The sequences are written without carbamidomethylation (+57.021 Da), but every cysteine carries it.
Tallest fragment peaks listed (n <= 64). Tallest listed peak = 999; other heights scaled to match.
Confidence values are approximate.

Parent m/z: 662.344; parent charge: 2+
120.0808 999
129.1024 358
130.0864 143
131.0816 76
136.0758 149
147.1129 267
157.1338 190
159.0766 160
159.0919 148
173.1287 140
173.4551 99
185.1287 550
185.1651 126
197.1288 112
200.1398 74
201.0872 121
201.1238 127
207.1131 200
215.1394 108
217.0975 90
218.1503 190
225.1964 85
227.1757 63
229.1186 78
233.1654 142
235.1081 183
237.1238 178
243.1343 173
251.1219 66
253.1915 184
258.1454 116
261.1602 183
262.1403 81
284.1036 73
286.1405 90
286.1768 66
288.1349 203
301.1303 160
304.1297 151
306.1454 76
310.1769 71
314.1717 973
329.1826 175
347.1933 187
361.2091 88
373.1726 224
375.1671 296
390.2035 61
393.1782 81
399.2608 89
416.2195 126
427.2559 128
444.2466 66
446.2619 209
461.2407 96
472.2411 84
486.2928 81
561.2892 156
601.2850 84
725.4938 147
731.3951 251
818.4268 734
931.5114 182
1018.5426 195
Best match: ASFSISGLDVEAK
Est. probability: 99%
Other candidates: nothing close
Modifications: none
Chemical formula: C58H94N14O21
Bonds covered: 10 of 12
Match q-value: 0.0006
Protein match: DUF2207 domain-containing protein (HMPREF0397_0905, D5RCH0)
Residues: 21-33
Neutral mass: 1322.673 Da
Termini: one end was not made by the enzyme
Stretches of unproven order: A1-S2, G7-L8
Explained peaks: 147.1129 (y1); 218.1503 (y2); 347.1933 (y3); 446.2619 (y4); 561.2892 (y5); 731.3951 (y7); 818.4268 (y8); 931.5114 (y9); 1018.5426 (y10); 159.0766 (b2); 306.1454 (b3); 393.1782 (b4); 129.1024 (y1-18); 130.0864 (y1-17); 200.1398 (y2-18); 201.1238 (y2-17); 329.1826 (y3-18); 288.1349 (b3-18); 375.1671 (b4-18); 131.0816 (a2); 201.0872 (internal EA); 207.1131 (internal SF-28); 217.0975 (internal SF-18); 229.1186 (internal LD); 235.1081 (internal SF); 258.1454 (internal ISG); 286.1405 (internal GLD); 373.1726 (internal SGLD); 120.0808 (imm(F))

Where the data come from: The analysed material came from Fusobacterium nucleatum subsp. nucleatum ATCC 23726. Recorded for this sample: strain: ATCC 23726; material: cells; genome: NZ_CP028109.1. Cleaved with trypsin. Tandem mass spectra were obtained on Orbitrap Fusion by means of HCD fragmentation.